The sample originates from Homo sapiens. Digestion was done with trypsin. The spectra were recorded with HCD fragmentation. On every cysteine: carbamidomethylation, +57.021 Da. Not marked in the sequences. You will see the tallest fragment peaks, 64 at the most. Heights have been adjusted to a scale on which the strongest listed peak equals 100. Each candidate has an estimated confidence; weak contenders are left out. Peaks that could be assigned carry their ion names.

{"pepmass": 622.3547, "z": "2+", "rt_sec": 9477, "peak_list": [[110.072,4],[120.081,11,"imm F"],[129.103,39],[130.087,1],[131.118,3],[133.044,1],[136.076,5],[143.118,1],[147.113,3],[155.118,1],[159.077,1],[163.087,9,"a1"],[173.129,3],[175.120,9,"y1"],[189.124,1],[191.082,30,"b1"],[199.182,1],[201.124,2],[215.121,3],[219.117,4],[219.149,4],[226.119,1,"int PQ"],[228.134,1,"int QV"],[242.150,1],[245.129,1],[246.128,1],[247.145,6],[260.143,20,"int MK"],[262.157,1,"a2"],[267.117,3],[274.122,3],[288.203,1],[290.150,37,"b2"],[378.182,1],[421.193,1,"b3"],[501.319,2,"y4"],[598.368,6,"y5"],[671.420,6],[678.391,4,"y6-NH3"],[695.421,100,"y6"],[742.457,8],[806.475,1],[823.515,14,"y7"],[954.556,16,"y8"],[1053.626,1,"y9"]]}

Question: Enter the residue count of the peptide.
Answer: Its length is 10 residues.

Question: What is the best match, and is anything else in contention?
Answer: (carb)-FVMKPPQVVR (confidence 0.99)